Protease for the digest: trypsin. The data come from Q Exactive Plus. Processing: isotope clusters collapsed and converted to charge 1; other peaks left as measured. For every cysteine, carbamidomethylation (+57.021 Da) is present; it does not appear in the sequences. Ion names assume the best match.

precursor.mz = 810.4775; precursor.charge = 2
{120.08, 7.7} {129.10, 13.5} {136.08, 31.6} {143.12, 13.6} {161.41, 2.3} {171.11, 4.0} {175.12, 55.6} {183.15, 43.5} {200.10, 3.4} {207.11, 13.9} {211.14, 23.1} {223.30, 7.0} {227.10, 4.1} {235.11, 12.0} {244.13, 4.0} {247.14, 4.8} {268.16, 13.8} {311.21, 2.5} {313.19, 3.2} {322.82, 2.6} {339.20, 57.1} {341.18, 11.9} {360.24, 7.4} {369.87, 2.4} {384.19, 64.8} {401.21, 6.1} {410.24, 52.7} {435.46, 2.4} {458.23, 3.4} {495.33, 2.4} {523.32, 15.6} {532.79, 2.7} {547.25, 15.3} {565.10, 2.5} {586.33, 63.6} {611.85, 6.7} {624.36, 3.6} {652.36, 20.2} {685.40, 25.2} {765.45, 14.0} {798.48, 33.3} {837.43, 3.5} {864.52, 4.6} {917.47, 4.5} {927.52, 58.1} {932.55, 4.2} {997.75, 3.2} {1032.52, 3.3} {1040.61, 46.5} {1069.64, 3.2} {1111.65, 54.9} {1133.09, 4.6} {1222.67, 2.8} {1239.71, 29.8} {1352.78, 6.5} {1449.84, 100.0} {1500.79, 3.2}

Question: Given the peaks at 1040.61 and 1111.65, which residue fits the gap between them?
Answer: Observed difference: 71.04. Matching residue: alanine (A). Residue mass: 71.04.

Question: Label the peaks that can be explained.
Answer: y1-H2O = 129.10 | a2 = 143.12 | b2 = 171.11 | int PI-CO = 183.15 | int QA = 200.10 | int PI = 211.14 | int PE = 227.10 | b3 = 268.16 | int IQA = 313.19 | int PIQ = 339.20 | y3 = 360.24 | int PIQA = 410.24 | int PIQAI = 523.32 | y5 = 586.33 | y11-NH3++ = 611.85 | int PIQAIE = 652.36 | y6 = 685.40 | y7 = 798.48 | y8 = 927.52 | y9 = 1040.61 | y10 = 1111.65 | y11-NH3 = 1222.67 | y11 = 1239.71 | y12 = 1352.78 | y13 = 1449.84

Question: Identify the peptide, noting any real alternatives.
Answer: AVPIQAIEIVPEGRK
Estimated confidence: 0.99

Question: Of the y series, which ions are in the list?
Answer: y3, y5, y6, y7, y8, y9, y10, y11, y12 and y13.

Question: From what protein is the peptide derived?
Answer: Uroporphyrinogen-III synthase (hemD, A0A060HPI6), residues 43 to 57.

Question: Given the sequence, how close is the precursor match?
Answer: With a calculated m/z of 810.4776, the error comes to -0.1 ppm.

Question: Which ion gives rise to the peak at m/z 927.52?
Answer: Identity of m/z 927.52: y8 - the last 8 residues (EIVPEGRK), charge 1+.